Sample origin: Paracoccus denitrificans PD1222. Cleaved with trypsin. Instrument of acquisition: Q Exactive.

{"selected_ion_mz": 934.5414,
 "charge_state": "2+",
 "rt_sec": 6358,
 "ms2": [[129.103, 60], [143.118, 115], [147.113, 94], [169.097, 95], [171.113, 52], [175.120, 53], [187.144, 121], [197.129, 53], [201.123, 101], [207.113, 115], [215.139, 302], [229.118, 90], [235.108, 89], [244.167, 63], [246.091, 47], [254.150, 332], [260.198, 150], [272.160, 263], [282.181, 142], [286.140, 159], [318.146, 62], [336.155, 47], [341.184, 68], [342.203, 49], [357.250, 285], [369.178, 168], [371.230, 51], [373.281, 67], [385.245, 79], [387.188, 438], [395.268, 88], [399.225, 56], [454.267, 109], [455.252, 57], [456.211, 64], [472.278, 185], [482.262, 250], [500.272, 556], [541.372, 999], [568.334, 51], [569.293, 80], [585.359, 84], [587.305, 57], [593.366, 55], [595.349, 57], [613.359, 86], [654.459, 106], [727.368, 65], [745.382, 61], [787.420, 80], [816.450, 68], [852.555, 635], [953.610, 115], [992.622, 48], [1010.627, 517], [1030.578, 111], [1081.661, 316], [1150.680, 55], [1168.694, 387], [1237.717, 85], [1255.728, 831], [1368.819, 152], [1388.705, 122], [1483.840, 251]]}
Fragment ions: 147.113 y1 +K, 260.198 y2 +L, 373.281 y3 +I, 541.372 y5 +PA, 654.459 y6 +L, 852.555 y8 +PT, 953.610 y9 +T, 1010.627 y10 +G, 1081.661 y11 +A, 1168.694 y12 +S, 1255.728 y13 +S, 1368.819 y14 +I, 1483.840 y15 +D, 215.139 b2 +IT, 272.160 b3 +G, 385.245 b4 +I, 500.272 b5 +D, 613.359 b6 +I, 787.420 b8 +SS, 129.103 y1-H2O, 992.622 y10-H2O, 1150.680 y12-H2O, 1237.717 y13-H2O, 197.129 b2-H2O, 254.150 b3-H2O, 482.262 b5-H2O, 595.349 b6-H2O, 187.144 a2, 244.167 a3, 357.250 a4, 472.278 a5, 585.359 a6, 143.118 int(GI-CO), 169.097 int(PA), 171.113 int(GI), 201.123 int(IS), 229.118 int(ID), 282.181 int(LPA), 286.140 int(GID), 342.203 int(IDI), 387.188 int(TGID), 395.268 int(LPAI), 399.225 int(GIDI), 593.366 int(PTLPAI)
Assignment: ITGIDISSAGTPTLPAILK (prob. 0.99)
Modifications: none | Intensity explained: 85% | Cleavages seen: 15 of 18 | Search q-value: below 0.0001 | From protein: ParB/Sulfiredoxin domain-containing protein (Pden_3840, A1B8R2) | Protein positions: 394-412 | Observed mass: 1867.068 Da | Stretches of unproven order: I1-T2, P12-T13, P15-A16